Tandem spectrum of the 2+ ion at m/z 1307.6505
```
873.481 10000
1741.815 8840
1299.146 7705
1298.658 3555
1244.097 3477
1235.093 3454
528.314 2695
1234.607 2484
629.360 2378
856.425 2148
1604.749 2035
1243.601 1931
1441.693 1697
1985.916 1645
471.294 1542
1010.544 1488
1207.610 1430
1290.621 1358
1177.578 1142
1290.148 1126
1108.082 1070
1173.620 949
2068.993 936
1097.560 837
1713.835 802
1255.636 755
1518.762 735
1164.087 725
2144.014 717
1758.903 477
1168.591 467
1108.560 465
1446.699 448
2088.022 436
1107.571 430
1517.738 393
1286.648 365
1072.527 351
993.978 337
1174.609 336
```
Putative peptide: AEAEALRDQIASGEYHPFTGPLNK
Chance of being right: 0.99
Other possibilities: none
Mods: none
Elemental formula: C115H176N32O38
Explained intensity: 79%
Cleavages seen: 14 of 23
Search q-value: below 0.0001
Source protein: Nucleoside-binding protein (Pden_1766, A1B2W9)
Residues: 301-324
Explained peaks:
y4	471.294
y5	528.314
y6	629.360
b8	856.425
y8	873.481
y9	1010.544
b20(2+)	1072.527
b10	1097.560
y20(2+)	1107.571
y20(2+) M+1	1108.082
b11	1168.591
y10	1173.620
b22(2+)	1177.578
y22(2+)	1207.610
b23(2+)	1234.607
b12	1255.636
precursor-H2O(2+)	1298.658
precursor-NH3(2+)	1299.146
b14	1441.693
y13	1446.699
y14	1517.738
b15	1604.749
b16	1741.815
y16	1758.903
b18	1985.916
b19-H2O	2068.993
b20	2144.014

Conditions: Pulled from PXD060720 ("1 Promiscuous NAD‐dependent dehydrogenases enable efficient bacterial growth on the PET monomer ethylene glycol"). The sample was prepared from Paracoccus denitrificans SD1. Cell pellets lysed in detergent with heat and sonication, reduced (TCEP), alkylated (iodoacetamide), SP3 cleanup and tryptic digest, C18 desalting; nanoLC C18 reversed-phase, Orbitrap, data-independent acquisition. Experimental condition: material: cells. Peptides were produced with trypsin as the protease. Spectra from Orbitrap Exploris 480, fragmentation method HCD.